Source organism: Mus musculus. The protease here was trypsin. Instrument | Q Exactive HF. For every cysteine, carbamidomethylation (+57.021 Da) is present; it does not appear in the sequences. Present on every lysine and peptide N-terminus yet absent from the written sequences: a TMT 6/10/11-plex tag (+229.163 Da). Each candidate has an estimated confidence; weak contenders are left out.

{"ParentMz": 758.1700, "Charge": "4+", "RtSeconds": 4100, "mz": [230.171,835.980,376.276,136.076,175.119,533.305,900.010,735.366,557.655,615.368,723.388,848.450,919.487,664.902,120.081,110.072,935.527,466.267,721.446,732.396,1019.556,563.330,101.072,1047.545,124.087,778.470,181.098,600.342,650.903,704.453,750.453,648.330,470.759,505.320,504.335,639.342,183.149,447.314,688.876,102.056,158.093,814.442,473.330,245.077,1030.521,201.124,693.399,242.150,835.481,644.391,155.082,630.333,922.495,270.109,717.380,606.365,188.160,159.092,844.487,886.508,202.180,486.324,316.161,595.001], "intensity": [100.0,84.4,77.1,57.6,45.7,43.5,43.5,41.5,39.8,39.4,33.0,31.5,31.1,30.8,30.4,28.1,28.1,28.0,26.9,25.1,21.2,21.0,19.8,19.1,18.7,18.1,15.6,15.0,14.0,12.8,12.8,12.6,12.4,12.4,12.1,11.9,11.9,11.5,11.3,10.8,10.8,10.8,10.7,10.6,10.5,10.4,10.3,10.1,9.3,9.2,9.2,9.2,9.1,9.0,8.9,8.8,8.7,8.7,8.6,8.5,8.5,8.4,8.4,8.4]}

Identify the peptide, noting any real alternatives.
RKVEEEVINDQALQALSDSLGTR - very likely

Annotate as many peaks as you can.
m/z 175.12: y1
m/z 533.31: y5
m/z 648.33: y6
m/z 735.37: y7
m/z 848.45: y8
m/z 919.49: y9
m/z 1047.55: y10
m/z 486.32: b4²⁺
m/z 615.37: b6²⁺
m/z 664.90: b7²⁺
m/z 721.45: b8²⁺
m/z 778.47: b9²⁺
m/z 835.98: b10²⁺
m/z 557.66: b10³⁺
m/z 900.01: b11²⁺
m/z 600.34: b11³⁺
m/z 935.53: b12²⁺
m/z 158.09: y1-NH3
m/z 316.16: y3-NH3
m/z 1030.52: y10-NH3
m/z 606.37: b6-H2O²⁺
m/z 201.12: internal LS
m/z 242.15: internal LQ
m/z 101.07: Q immonium
m/z 102.06: E immonium
m/z 230.17: cleaved tag

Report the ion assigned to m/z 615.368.
m/z 615.368 is b6²⁺: the first 6 residues (RKVEEE), charge 2+.